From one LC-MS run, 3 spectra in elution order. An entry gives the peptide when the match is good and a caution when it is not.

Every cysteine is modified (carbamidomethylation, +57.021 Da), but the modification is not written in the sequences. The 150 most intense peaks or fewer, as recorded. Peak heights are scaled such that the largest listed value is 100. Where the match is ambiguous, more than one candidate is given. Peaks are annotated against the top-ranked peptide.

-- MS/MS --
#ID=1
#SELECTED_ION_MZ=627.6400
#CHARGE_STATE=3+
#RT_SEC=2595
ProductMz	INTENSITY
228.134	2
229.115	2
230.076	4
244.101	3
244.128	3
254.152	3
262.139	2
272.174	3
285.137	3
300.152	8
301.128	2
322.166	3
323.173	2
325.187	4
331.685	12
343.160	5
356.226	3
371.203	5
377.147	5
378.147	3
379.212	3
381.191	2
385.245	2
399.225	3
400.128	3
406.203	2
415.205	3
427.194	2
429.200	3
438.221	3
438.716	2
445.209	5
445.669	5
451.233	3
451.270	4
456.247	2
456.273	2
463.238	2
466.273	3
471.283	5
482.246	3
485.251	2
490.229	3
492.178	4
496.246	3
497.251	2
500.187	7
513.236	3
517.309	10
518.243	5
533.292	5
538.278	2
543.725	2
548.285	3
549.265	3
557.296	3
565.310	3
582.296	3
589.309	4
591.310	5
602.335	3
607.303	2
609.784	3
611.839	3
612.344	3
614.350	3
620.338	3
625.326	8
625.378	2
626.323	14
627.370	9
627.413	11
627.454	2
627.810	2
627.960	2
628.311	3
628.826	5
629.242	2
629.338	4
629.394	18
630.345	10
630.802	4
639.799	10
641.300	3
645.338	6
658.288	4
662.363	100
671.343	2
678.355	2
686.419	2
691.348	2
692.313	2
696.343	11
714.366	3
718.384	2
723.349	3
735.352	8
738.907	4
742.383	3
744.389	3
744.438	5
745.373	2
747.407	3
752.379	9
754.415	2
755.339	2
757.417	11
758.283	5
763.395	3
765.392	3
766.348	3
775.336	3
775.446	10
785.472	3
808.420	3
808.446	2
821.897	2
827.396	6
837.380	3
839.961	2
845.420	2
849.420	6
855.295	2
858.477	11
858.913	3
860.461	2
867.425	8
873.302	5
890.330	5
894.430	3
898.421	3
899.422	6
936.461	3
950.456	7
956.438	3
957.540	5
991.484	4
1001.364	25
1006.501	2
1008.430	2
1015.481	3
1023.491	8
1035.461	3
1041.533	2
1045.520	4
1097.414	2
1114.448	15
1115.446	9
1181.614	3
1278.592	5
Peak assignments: y13^2+ 696.34, y12^2+ 639.80, y16^2+ 867.43, y7 735.35, b3 377.15, y9^2+ 518.24, y12 1278.59, y5 533.29, y12-H2O^2+ 630.80, y9 1035.46, y8 898.42, b4 490.23
Leading candidate: FN(deam)NLIGSVHYSDGETVK
Confidence: 50%
Lower-ranked matches: FNN(deam)LIGSVHYSDGETVK 40%

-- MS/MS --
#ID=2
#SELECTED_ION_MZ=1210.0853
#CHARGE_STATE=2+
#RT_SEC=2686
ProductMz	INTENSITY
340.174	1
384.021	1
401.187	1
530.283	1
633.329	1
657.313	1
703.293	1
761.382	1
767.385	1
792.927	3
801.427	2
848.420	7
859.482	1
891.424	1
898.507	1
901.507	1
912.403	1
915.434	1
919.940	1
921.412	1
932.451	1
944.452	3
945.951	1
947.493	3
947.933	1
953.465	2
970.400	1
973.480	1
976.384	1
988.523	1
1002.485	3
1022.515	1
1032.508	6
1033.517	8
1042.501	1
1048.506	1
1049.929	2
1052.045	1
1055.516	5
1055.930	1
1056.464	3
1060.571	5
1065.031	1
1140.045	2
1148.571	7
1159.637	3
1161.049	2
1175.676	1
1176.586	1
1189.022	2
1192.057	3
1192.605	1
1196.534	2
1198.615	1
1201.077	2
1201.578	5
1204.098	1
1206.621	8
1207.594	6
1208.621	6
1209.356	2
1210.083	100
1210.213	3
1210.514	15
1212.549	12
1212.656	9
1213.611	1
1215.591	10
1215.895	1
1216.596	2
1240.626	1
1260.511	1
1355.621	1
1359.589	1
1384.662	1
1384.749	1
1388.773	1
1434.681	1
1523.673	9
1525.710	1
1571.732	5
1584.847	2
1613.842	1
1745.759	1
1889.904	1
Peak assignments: precursor^2+ 1210.08, y8 848.42, precursor-NH3^2+ 1201.58, y10 1060.57, b15 1571.73, y9 947.49, y11 1159.64, precursor-H2O^2+ 1201.08, y17-NH3^2+ 915.43, b12 1260.51, y6 633.33, y7 761.38, b13 1359.59
Leading candidate: SLAEDGESDEQVVLVSQSGTVNR
Confidence: 85%
Mods: none
Precursor mass error: +2.1 ppm
Matched intensity: 43%
Residues whose order the peaks leave open: S1-V12, S18-R23

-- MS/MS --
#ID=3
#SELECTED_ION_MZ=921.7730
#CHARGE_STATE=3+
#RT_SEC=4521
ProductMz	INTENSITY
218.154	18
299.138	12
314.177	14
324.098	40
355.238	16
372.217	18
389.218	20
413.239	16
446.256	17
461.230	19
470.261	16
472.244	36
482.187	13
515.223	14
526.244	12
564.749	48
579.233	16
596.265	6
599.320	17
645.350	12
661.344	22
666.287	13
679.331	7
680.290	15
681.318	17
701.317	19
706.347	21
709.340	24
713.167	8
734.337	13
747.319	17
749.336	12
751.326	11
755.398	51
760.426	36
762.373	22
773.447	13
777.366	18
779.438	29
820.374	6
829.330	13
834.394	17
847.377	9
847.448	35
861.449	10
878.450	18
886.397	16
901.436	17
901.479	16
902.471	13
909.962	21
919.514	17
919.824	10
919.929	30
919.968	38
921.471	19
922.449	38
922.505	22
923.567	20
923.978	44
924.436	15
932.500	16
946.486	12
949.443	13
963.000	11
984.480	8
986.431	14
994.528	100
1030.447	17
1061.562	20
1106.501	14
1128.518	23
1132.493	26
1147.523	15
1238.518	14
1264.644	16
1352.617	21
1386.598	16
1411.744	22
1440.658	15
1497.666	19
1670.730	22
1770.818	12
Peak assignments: y9 994.53, y7 760.43, b5 472.24, y8 847.45, b17 1670.73, y6 661.34, b8 701.32, y3 372.22, b3 314.18, b13 1238.52, b10 949.44
Leading candidate: ELAASGN(deam)GFTSDSLFGDVFSVTSTQPK
Confidence: 65%

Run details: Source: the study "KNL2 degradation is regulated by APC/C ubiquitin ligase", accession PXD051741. The origin of the sample is Arabidopsis thaliana. The study asks how the kinetochore protein KNL2 is degraded in Arabidopsis and tests the role of the APC/C ubiquitin ligase. Tagged KNL2 was affinity-purified from Arabidopsis suspension cells, and the co-purified proteins were identified by gel-based LC-MS/MS to find interaction partners, including ubiquitin-pathway proteins. Sample conditions: extract: IgG bead affinity purification, in-gel tryptic digest. Protein cleavage by trypsin. These spectra were measured on maXis.